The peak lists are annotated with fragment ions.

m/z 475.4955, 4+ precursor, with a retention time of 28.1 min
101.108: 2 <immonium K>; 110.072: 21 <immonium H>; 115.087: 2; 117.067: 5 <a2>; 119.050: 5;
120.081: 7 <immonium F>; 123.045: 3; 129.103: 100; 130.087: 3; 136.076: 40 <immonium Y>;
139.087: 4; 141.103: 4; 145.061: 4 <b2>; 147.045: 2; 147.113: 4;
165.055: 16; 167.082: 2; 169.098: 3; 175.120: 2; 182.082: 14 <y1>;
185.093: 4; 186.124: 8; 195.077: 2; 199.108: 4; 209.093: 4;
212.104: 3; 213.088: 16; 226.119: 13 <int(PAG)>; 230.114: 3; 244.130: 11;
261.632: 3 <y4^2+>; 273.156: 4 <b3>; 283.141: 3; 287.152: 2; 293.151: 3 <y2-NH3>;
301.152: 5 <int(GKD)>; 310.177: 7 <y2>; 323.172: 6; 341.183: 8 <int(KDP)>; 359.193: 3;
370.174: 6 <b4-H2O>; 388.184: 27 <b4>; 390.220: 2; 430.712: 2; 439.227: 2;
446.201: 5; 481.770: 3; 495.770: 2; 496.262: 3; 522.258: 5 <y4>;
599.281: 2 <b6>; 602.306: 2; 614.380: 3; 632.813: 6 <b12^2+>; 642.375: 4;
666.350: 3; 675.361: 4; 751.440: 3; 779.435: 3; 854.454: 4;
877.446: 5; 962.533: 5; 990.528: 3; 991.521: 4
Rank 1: SGKDPNHFRPAGLPDKY (0.99)
PTMs: none
Molecular formula: C85H127N25O25
Monoisotopic mass: 1897.9435 Da
Precursor error: +4.9 ppm
Explained intensity: 39%
Backbone bonds with an ion: 8 of 16
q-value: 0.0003
Protein: Serum amyloid A protein (LOC102150143, F6ZPQ6)

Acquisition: Taxon: Equus caballus. Experimental condition: material: synovial fluid; extract: native (no depletion). Cleaved with trypsin. The instrument used was Q Exactive.